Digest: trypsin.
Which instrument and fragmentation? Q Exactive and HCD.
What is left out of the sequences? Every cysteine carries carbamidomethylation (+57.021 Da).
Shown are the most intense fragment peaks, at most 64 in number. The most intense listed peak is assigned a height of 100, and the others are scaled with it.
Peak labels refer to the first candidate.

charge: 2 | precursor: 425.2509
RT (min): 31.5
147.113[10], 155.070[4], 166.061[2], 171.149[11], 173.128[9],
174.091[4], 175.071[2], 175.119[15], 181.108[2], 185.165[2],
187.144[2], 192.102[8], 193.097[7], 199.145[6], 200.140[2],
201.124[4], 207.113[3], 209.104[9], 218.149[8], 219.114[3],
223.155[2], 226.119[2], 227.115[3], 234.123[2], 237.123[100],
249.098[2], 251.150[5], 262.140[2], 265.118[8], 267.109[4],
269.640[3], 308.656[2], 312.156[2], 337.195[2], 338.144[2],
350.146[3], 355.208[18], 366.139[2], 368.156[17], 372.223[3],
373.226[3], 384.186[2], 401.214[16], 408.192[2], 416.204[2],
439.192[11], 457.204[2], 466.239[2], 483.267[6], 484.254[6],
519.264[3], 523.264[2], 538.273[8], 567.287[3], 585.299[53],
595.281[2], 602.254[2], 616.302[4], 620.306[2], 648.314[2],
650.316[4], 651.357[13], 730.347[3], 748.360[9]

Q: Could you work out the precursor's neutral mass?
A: 848.487 Da, from (m/z − 1.00728) × 2.

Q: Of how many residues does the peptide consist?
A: Length: 7 residues.

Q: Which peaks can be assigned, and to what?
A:
171.15: a2
175.12: y1
199.15: b2
269.64: y4(2+)
384.19: y3-NH3
401.21: y3
538.27: y4
651.36: y5

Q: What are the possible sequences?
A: VVLHPER
Confidence: strong
Other contenders: none

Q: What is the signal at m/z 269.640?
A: m/z 269.640 = y4(2+); the last 4 residues (HPER), charge 2+.

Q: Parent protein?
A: Haptoglobin (Hp, P06866), residues 177 to 183.

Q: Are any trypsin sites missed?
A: No.